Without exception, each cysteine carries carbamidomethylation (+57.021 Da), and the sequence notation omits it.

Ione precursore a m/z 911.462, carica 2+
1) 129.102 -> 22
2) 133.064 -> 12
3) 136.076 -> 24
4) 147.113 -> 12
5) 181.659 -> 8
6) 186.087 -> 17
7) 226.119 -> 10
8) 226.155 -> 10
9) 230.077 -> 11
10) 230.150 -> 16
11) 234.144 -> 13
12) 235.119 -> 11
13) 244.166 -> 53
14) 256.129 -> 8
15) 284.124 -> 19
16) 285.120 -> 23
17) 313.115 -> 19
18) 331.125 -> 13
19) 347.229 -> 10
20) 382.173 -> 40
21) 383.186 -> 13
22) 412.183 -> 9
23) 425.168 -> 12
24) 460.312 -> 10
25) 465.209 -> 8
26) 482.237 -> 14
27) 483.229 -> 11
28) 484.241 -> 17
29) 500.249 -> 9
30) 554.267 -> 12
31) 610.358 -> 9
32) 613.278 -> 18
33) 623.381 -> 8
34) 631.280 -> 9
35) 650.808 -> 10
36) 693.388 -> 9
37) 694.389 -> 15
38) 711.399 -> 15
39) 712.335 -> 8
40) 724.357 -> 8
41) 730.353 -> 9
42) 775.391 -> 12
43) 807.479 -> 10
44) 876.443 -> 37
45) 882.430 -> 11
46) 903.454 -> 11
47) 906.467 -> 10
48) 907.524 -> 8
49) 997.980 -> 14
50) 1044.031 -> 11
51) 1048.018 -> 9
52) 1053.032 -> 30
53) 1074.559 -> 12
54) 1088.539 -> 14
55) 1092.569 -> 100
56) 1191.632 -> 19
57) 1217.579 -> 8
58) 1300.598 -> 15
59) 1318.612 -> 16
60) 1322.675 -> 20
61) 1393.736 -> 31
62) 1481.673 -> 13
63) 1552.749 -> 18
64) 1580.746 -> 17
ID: AGQGSVMVPISAGLATPHE
Probability: 99%
Formula: C78H128N22O26S
Calculated mass: 1820.9091 Da
Explained intensity: 32%
Species: Mycobacterium tuberculosis
Residues whose order the peaks leave open: A1-V6, P9-I10, S11-A12, G13-L14, H18-E19
Ions assigned:
| m/z | ion |
|---|---|
| 285.120 | y2 +HE |
| 382.173 | y3 +P |
| 483.229 | y4 +T |
| 554.267 | y5 +A |
| 724.357 | y7 +GL |
| 882.430 | y9 +SA |
| 1092.569 | y11 +PI |
| 1191.632 | y12 +V |
| 1322.675 | y13 +M |
| 500.249 | b6 |
| 631.280 | b7 +M |
| 730.353 | b8 +V |
| 465.209 | y4-H2O |
| 1074.559 | y11-H2O |
| 482.237 | b6-H2O |
| 613.278 | b7-H2O |
| 712.335 | b8-H2O |

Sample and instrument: Sample origin: Mycobacterium tuberculosis H37Rv. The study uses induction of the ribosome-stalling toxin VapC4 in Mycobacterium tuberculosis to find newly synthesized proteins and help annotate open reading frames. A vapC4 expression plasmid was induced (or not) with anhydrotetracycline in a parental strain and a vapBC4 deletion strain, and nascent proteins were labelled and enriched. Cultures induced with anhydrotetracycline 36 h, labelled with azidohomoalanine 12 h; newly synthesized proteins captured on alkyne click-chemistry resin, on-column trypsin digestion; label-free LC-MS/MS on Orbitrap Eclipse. Enzyme used for proteolysis: trypsin. Spectra from Orbitrap Eclipse.